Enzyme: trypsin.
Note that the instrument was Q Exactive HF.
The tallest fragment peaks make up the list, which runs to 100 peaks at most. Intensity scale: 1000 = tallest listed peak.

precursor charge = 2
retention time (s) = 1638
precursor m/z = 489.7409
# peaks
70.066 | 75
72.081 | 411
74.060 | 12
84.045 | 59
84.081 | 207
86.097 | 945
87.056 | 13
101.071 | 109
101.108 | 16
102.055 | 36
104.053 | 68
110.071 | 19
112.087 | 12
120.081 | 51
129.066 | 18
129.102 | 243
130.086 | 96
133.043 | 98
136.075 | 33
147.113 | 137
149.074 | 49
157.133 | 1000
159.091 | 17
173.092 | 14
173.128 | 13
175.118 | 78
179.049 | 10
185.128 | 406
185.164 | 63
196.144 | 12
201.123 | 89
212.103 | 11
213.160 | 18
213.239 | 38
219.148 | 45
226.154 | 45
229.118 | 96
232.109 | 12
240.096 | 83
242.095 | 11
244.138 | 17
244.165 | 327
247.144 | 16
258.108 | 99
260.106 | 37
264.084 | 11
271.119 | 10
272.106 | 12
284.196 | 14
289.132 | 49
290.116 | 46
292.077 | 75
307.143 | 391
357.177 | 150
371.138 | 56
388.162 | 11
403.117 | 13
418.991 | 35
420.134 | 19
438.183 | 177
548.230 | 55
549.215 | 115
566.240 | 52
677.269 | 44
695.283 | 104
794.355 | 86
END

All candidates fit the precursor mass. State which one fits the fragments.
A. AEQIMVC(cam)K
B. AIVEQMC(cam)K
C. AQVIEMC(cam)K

Option B. Looking at matched b and y ions, we get 2 for A, 8 for B and 3 for C.

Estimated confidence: 0.99
Annotation:
72.081,V immonium
84.045,E-H2O immonium
84.081,K-NH3 immonium
86.097,L/I immonium
101.071,Q immonium
101.108,K immonium
102.055,E immonium
104.053,M immonium
129.102,y1-H2O+
130.086,y1-NH3+
133.043,C(cam) immonium
147.113,y1+
157.133,a2+
185.128,b2+
185.164,IV-CO internal
201.123,VE-CO internal
213.160,IV internal
229.118,VE internal
232.109,QM-CO internal
240.096,EQ-H2O internal
258.108,EQ internal
260.106,QM internal
264.084,MC(cam)-CO internal
284.196,b3+
289.132,y2-H2O+
290.116,y2-NH3+
292.077,MC(cam) internal
307.143,y2+
357.177,VEQ internal
420.134,QMC(cam) internal
438.183,y3+
548.230,y4-H2O+
549.215,y4-NH3+
566.240,y4+
677.269,y5-H2O+
695.283,y5+
794.355,y6+